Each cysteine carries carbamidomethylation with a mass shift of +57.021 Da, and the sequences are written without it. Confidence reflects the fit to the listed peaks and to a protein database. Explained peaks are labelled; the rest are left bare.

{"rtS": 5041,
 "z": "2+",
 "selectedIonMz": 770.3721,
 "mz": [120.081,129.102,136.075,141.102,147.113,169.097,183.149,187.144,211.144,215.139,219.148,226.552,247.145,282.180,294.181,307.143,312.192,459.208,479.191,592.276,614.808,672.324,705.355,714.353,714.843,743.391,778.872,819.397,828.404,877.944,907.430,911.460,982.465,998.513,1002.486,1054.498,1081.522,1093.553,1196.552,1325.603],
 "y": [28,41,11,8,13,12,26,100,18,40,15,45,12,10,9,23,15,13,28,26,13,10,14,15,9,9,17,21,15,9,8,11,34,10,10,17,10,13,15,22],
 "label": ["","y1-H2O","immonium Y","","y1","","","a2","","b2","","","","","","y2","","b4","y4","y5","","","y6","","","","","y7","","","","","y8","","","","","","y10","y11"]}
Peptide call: TLEDVYNILGDCK 99%
Mods: only the fixed ones
Elemental formula: C66H106N16O24S
Calculated mass: 1538.7287 Da
Error: +0.6 ppm
Cleavages seen: 10 of 12
Protein match: Ribosomal RNA small subunit methyltransferase I (rsmI, H9UE62)
Location: 175-187
Protein's organism: Fervidobacterium pennivorans
Observed mass: 1538.730 Da

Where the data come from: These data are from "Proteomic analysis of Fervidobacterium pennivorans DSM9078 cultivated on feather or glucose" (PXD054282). The analysed material came from Fervidobacterium pennivorans DSM 9078. Conditions of this sample: strain: DSM 9078; genome: CP003260. Enzyme used for proteolysis: trypsin. Instrument = Orbitrap Exploris 480.